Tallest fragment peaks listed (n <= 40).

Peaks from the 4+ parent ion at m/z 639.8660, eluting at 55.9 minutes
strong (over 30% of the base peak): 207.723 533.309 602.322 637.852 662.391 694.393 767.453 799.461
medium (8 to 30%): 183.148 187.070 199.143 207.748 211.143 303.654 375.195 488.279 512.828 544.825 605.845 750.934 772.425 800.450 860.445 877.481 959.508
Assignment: VVLQDFTGVPLLADIAAM(ox)RGVAKR (confidence 0.90)
Precursor error: +3.6 ppm | Cleavages seen: 8 of 23 | Neutral mass: 2555.435 Da | Order not shown by the fragments: L3-G8, A13-D14, A16-R24
What each peak is: y_9^2+ 488.279 | y_10^2+ +I 544.825 | y_12^2+ +AD 637.852 | y_13^2+ +L 694.393 | y_14^2+ +L 750.934 | y_15^2+ +P 799.461 | y_15^3+ 533.309 | b_2 +VV 199.143 | b_8 860.445 | b_9 +V 959.508 | y_13-64^2+ 662.391 | PL-28 internal 183.148 | AD internal 187.070 | PL internal 211.143

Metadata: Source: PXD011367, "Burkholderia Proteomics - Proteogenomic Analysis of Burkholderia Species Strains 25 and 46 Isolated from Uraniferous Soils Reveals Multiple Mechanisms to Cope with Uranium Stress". Sample: Burkholderia sp. H5.7(2011). Cell pellets lysed in SDS buffer with freeze-thaw and bead beating; SDS-PAGE lanes cut into four sections, in-gel trypsin digestion; nanoLC C18 60 min gradient, Q Exactive HF data-dependent MS/MS; three technical replicates. Recorded for this sample: strain: SRS-46; genome: SAMN08567954; material: cells; treatment: uranyl nitrate; dose: 1000 µM uranium; time: 1 day; medium: 4 M medium with 0.04% yeast extract. Protein cleavage by trypsin.